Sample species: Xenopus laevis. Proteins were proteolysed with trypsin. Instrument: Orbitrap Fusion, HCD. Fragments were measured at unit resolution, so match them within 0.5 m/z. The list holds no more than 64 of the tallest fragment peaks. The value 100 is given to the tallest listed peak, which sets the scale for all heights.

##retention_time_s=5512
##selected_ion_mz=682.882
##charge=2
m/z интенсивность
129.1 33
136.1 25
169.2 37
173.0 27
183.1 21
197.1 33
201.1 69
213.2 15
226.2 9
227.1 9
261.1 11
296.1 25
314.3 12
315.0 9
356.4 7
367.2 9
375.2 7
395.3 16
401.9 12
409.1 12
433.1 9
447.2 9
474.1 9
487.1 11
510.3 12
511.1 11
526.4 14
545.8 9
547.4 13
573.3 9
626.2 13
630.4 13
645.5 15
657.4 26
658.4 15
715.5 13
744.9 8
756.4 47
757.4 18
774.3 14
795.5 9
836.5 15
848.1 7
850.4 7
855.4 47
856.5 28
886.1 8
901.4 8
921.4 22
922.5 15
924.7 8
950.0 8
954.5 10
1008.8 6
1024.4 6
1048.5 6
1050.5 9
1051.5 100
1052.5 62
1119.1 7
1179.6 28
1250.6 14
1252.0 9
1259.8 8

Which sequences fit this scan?
EALPVVVFTFSR - 99%

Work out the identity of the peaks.
y9 = 1051.5 | b2 = 201.1 | y9 M+1 = 1052.5 | y6 = 756.4 | y7 = 855.4 | y7 M+1 = 856.5 | a2 = 173.0 | y5 = 657.4 | b3-H2O = 296.1 | b2-H2O = 183.1 | y6 M+1 = 757.4 | y9++ = 526.4 | b3 = 314.3 | y4 or b5 = 510.3 | y3 = 409.1 | y8 = 954.5

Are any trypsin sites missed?
Zero.

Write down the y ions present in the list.
y3, y5, y6, y7, y8 and y9.

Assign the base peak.
At m/z 1051.5 the ion is y9, which denotes the last 9 residues (PVVVFTFSR), charge 1+.